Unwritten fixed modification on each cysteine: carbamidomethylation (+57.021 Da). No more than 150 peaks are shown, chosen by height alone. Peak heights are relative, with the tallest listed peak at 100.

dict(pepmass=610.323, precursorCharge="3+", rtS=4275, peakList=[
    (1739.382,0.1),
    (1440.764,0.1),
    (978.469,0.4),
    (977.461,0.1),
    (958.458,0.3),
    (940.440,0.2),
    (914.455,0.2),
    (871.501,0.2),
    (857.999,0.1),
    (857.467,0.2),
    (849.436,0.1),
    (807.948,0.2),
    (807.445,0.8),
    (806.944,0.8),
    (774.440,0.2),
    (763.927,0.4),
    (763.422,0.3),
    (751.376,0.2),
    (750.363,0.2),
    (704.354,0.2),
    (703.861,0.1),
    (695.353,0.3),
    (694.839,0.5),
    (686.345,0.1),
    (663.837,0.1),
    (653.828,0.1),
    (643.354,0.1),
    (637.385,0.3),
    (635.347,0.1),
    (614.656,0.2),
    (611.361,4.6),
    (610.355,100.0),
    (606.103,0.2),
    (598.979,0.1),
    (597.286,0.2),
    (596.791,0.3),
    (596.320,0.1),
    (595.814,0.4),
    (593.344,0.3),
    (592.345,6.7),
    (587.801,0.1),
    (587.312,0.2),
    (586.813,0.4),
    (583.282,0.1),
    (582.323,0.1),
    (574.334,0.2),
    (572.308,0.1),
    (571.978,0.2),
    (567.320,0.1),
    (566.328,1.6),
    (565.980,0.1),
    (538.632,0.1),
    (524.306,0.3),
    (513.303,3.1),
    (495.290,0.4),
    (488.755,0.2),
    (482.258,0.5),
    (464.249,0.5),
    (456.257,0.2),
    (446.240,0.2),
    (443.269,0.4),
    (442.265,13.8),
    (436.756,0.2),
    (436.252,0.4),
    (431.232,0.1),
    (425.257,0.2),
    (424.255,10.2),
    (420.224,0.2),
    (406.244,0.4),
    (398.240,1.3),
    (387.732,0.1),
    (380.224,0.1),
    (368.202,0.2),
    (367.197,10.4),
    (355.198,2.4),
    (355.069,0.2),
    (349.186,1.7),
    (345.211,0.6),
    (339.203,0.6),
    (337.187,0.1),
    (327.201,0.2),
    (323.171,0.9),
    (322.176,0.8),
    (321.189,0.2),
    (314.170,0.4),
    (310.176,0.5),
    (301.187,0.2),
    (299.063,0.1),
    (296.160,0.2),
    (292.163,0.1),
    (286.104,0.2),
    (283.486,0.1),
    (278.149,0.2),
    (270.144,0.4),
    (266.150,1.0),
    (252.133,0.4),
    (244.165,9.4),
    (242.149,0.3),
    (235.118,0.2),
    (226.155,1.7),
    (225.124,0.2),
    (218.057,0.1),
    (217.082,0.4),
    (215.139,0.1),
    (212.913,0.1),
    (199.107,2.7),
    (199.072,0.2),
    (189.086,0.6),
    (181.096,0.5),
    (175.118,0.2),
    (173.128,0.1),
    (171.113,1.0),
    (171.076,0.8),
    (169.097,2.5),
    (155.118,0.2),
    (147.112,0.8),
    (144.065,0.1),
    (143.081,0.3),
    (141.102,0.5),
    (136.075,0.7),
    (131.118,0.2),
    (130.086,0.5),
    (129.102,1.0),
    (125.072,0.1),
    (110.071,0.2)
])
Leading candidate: N(deam)TSSNRPLSPHLTIYK (90%)
Calculated monoisotopic mass: 1827.9479 Da
Explained intensity: 5%
Bonds covered: 10 of 15
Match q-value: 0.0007
From protein: Succinate dehydrogenase cytochrome b560 subunit, mitochondrial (Sdhc, Q9CZB0)
Measured neutral mass: 1827.947 Da
Residues the ladder does not order: S4-S9
Ions assigned: [(110.07, "imm. H"), (129.10, "y1-H2O"), (130.09, "y1-NH3"), (136.08, "imm. Y"), (147.11, "y1"), (189.09, "a2"), (199.07, "b2-H2O"), (217.08, "b2"), (286.10, "b3-H2O"), (292.16, "y2-H2O"), (310.18, "y2"), (387.73, "y6²⁺"), (436.25, "y7²⁺"), (436.76, "y7²⁺ M+1"), (524.31, "y4"), (571.98, "y15³⁺"), (572.31, "y15³⁺ M+1"), (596.79, "b11²⁺"), (637.39, "y5"), (694.84, "b13-H2O²⁺"), (703.86, "b13²⁺"), (763.42, "y13²⁺"), (763.93, "y13²⁺ M+1"), (774.44, "y6"), (806.94, "y14²⁺"), (807.45, "y14²⁺ M+1"), (807.95, "y14²⁺ M+2"), (857.47, "y15²⁺"), (871.50, "y7"), (940.44, "b9-H2O"), (958.46, "b9")]

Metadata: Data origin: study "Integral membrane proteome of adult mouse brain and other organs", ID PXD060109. Sample origin: Mus musculus. The sample: genotype: wild type; material: heart; extract: integral membrane fraction (carbonate-extracted); time: adult. Cleaved with trypsin.